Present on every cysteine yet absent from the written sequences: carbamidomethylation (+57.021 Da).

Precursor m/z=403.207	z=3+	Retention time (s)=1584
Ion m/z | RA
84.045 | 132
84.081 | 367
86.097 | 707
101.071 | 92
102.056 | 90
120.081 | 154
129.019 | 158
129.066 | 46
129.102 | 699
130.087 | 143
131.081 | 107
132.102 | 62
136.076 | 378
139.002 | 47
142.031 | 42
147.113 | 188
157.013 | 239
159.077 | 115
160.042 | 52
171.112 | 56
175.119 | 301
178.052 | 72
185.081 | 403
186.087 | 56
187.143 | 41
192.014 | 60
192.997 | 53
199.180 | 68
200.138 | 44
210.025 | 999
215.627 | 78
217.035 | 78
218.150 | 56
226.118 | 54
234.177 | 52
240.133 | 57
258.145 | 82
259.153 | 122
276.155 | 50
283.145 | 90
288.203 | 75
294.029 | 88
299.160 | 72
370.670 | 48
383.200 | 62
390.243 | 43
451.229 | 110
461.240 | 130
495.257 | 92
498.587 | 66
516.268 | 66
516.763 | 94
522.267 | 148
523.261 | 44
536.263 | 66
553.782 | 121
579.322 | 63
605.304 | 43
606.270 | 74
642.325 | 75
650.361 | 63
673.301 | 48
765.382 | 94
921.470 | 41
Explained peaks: 84.081 is imm K-NH3; 175.119 is y1; 120.081 is imm F; 522.267 is y4; 84.045 is imm E-H2O; 461.240 is y8^2; 553.782 is y10^2; 159.077 is b2; 451.229 is y3; 131.081 is a2; 765.382 is y6; 516.763 is y9-NH3^2; 101.071 is imm Q; 102.056 is imm E; 516.268 is y9-H2O^2; 650.361 is y5; 383.200 is y6^2; 226.118 is y3^2; 921.470 is y8
Best match: TGQGVDKAFER (confidence 99%)
Formula: C51H82N16O18
Calculated mass: 1206.5993 Da
Matched intensity: 28%
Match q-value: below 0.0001
Protein match: Rab11B, RAB family GTPase (Rab11B, D7G6B4)
Position in protein: 175-185
Organism: Ectocarpus siliculosus
Observed mass: 1206.599 Da
Order taken from the database: G4-V5, F9-E10

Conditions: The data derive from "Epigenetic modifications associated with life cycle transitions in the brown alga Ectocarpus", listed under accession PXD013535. Taxon: Ectocarpus siliculosus. Recorded for this sample: strain: Ec32; material: histones from isolated nuclei; extract: acid-extracted histones, SDS-PAGE gel band, protease digest. Proteolysis: trypsin. Mass spectrometer: Q Exactive HF-X. Fragmentation method: HCD.